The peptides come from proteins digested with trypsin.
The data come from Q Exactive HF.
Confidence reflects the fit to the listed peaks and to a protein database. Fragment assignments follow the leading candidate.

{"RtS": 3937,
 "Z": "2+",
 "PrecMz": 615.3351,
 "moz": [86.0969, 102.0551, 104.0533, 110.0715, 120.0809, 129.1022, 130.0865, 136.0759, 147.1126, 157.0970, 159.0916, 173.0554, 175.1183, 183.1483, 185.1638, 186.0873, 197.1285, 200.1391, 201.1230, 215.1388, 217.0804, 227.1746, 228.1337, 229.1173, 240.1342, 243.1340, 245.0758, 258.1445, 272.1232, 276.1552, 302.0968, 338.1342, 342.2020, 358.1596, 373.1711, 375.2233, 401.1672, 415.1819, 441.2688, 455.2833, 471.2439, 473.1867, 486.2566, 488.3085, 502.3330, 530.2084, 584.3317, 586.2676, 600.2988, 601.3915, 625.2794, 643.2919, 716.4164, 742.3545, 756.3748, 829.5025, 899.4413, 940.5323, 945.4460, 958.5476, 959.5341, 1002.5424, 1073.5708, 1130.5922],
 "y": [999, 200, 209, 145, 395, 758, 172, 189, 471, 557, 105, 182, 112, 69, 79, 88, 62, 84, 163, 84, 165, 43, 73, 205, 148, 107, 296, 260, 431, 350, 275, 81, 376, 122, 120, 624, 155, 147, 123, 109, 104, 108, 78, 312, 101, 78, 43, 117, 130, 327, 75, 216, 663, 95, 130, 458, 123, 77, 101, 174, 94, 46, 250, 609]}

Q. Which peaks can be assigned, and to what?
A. 86.0969 -> imm L/I, 129.1022 -> a2, 716.4164 -> y6, 375.2233 -> y3, 1130.5922 -> y10, 157.0970 -> b2, 147.1126 -> y1, 829.5025 -> y7, 272.1232 -> b3, 342.2020 -> int LDL, 276.1552 -> y2, 601.3915 -> y5, 488.3085 -> y4, 245.0758 -> int DE, 302.0968 -> int GDE, 258.1445 -> y2-H2O, 1073.5708 -> y9, 229.1173 -> int LD, 102.0551 -> imm E, 173.0554 -> int GD, 958.5476 -> y8, 130.0865 -> y1-NH3, 217.0804 -> int DE-CO, 201.1230 -> int LD-CO, 401.1672 -> b4, 415.1819 -> int GDEL, 441.2688 -> int DLIV, 358.1596 -> int DEL, 373.1711 -> a4, 455.2833 -> int LDLI, 473.1867 -> int DELD, 243.1340 -> int EL, 471.2439 -> int ELDL, 742.3545 -> b7, 215.1388 -> int EL-CO, 940.5323 -> y8-H2O, 227.1746 -> int LI

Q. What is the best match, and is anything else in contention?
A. VGDELDLIVEK (confidence 0.99)